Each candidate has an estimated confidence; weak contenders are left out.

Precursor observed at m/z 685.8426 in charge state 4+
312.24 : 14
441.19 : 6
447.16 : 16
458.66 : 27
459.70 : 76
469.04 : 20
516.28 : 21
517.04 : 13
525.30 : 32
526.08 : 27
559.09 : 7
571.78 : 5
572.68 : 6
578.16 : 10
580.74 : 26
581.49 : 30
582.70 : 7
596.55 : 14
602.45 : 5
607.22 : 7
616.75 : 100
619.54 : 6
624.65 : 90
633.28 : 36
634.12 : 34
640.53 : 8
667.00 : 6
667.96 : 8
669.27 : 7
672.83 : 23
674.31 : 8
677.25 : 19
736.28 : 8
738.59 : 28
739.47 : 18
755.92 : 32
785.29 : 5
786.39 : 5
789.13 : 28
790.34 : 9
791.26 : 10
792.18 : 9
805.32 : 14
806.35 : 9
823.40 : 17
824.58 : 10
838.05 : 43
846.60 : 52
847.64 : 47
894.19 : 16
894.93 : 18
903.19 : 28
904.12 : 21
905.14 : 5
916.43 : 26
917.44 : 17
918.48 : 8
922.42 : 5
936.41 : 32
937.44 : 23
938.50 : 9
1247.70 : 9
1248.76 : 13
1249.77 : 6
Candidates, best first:
#1 (+229.16)-VYDESLLDTIMAEDPQIHEHR, 99%
Molecular formula: C116[13C]4H187N30[15N]O40S; Calculated monoisotopic mass: 2739.3377 Da; Precursor mass error: +1.3 ppm; Share of listed intensity explained: 48%; Precursor neutral mass: 2739.341 Da
Ions assigned: 616.75 [y_10^2]; 846.60 [y_14^2]; 633.28 [b_9^2]; 525.30 [b_7^2]; 936.41 [b_6]; 903.19 [y_15^2]; 789.13 [y_13^2]; 738.59 [y_12^2]; 458.66 [y_7^2]; 916.43 [y_7]; 580.74 [y_9^2]; 672.83 [y_11-H2O^2]; 937.44 [b_6+i]; 516.28 [y_8^2]; 823.40 [b_5]; 917.44 [y_7+i]; 805.32 [b_5-H2O]; 312.24 [y_2]; 578.16 [y_4]; 824.58 [b_5+i]; 791.26 [b_12^2]; 806.35 [b_5-H2O+i]; 1247.70 [b_9-H2O]; 674.31 [y_5-NH3]; 736.28 [b_4]; 669.27 [y_17^3]; 441.19 [y_3]; 602.45 [y_15^3]

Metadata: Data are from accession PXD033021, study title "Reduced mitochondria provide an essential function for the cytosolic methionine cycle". Species: Paratrimastix pyriformis. Sample details: material: cells; tmt channels: differential centrifugation subcellular fractions (LOPIT). Peptides were generated by digestion with trypsin. MS2 spectra: CID, acquired on Orbitrap Fusion. Low-resolution MS/MS; allow 0.5 m/z on fragment masses.